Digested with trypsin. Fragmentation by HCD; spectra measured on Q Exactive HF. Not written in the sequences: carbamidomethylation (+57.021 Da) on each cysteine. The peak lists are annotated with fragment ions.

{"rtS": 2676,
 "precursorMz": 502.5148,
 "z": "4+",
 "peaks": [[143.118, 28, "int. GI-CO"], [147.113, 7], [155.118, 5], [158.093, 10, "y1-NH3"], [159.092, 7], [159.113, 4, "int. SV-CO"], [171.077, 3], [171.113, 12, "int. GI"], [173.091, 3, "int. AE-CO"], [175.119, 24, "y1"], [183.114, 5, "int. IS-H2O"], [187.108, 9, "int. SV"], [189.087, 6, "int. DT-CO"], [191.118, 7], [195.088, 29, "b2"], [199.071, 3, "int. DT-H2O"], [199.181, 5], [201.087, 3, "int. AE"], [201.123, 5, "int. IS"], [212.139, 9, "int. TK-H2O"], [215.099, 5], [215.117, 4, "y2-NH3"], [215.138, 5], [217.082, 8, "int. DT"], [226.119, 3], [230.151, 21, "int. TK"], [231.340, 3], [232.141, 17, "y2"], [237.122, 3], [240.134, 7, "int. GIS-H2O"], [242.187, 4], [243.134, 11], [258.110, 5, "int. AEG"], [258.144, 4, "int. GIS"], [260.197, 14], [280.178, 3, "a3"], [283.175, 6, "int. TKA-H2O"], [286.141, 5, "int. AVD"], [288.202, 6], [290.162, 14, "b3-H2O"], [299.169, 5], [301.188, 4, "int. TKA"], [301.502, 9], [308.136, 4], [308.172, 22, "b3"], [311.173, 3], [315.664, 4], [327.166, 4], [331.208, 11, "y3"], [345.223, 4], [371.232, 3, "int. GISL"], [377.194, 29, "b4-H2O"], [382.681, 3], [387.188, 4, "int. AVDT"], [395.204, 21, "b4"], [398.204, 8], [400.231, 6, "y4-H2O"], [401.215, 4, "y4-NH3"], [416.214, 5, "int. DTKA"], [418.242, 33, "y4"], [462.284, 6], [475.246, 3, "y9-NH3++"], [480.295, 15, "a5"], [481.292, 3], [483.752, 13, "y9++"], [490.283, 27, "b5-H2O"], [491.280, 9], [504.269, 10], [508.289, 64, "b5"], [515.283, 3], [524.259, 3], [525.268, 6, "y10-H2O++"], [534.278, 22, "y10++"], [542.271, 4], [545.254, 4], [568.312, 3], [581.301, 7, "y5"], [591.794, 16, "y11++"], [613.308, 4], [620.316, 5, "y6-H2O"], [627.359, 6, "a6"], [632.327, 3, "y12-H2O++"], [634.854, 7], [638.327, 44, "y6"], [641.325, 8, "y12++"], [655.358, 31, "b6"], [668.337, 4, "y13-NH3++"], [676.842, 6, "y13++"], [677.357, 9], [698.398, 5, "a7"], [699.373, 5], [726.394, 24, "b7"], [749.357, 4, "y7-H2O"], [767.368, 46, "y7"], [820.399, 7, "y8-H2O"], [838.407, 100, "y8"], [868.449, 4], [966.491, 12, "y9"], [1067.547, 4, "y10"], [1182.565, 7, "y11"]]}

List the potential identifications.
#1 HGISLFAVDTKAEGYSVGR: 0.99